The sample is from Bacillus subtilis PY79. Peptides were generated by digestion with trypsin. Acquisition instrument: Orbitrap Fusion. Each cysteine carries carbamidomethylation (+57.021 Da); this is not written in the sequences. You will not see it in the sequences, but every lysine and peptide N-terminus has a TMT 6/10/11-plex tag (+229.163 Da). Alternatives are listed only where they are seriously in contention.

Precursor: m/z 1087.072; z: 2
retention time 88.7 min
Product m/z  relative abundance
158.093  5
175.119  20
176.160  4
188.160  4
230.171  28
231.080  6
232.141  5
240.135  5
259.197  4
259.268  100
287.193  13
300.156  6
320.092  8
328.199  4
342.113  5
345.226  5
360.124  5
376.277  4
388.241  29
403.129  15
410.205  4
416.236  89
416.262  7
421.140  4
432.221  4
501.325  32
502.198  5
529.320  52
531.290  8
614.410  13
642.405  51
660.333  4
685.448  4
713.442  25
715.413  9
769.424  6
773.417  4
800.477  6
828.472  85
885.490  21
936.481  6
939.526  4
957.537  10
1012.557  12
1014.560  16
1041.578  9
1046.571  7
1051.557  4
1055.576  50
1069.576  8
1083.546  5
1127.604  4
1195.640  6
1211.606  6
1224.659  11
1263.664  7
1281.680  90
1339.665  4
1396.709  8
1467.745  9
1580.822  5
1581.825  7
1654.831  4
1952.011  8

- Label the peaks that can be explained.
  175.119,y1
232.141,y2
345.226,y3
416.262,y4
715.413,y7
957.537,y9
287.193,b1
416.236,b2
529.320,b3
642.405,b4
713.442,b5
828.472,b6
885.490,b7
1069.576,b9
158.093,y1-NH3
328.199,y3-NH3
939.526,y9-H2O
1127.604,y11-CH4SO
1224.659,y12-CH4SO
1281.680,y13-CH4SO
1396.709,y14-CH4SO
1467.745,y15-CH4SO
1051.557,b9-H2O
259.197,a1
388.241,a2
501.325,a3
614.410,a4
685.448,a5
800.477,a6
1041.578,a9
300.156,int(LAD)
230.171,intact tag

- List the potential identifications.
  GEILADGPSM[Oxidation]ELGELALGR
Probability: 0.99

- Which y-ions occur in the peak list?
  y1, y2, y3, y4, y7 and y9.